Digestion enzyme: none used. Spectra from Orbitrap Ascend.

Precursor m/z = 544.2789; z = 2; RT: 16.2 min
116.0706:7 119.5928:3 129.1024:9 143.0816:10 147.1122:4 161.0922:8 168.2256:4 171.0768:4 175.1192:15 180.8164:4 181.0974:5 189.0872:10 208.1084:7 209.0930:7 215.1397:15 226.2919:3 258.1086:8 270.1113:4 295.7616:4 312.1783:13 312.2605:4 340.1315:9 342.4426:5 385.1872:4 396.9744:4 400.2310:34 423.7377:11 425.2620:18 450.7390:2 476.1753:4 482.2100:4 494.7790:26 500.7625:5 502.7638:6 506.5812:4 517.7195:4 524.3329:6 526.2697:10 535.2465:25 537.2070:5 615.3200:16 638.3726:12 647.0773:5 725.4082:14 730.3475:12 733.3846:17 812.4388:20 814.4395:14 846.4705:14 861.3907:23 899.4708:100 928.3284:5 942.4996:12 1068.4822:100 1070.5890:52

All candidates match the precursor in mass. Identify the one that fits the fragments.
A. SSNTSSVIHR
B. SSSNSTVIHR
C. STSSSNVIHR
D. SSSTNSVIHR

C; STSSSNVIHR. Match counts for b and y ions: 6 for A, 5 for B, 10 for C and 6 for D.

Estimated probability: 0.99
Assignments: 899.4708 is y8 | 812.4388 is y7 | 425.2620 is y3 | 175.1192 is y1 | 725.4082 is y6 | 312.1783 is y2 | 638.3726 is y5 | 189.0872 is b2 | 258.1086 is b3-H2O | 161.0922 is a2 | 524.3329 is y4 | 500.7625 is y9 2+ | 171.0768 is b2-H2O